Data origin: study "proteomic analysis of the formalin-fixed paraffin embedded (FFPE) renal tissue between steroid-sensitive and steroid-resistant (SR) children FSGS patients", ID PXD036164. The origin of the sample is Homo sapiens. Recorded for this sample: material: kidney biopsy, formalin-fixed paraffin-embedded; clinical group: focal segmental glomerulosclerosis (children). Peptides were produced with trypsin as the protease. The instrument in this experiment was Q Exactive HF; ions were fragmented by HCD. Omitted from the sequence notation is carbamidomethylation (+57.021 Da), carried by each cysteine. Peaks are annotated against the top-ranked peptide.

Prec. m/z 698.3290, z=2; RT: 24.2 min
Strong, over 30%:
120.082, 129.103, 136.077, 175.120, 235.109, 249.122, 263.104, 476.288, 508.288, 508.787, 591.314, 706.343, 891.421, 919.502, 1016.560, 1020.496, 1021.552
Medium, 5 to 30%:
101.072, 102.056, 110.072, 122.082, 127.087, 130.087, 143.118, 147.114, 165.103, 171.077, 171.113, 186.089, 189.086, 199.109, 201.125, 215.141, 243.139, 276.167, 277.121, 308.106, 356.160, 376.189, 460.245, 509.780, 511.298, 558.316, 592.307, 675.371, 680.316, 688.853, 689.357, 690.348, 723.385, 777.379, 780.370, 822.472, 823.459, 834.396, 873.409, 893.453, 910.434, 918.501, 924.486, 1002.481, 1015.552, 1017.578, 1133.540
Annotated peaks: 102.056 = immonium E | 120.082 = immonium F | 175.120 = y1 | 186.089 = int(GGA) | 235.109 = a2 | 263.104 = b2 | 276.167 = y2 | 376.189 = b3 | 476.288 = y4 | 591.314 = y5 | 706.343 = y6 | 777.379 = y7 | 834.396 = y8 | 873.409 = y9-H2O | 891.421 = y9 | 1133.540 = y11
Top candidate: DFIEGGADDSITR (0.99)
PTMs: none
Monoisotopic mass: 1394.6314 Da
Error: +8.6 ppm
Bonds covered: 10 of 12
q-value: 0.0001
Protein match: 2-Hydroxyacid oxidase 2 (HAO2, Q9NYQ3)
Residues: 23-35
Protein's organism: Homo sapiens
Residues whose order the peaks leave open: D1-F2, S10-I11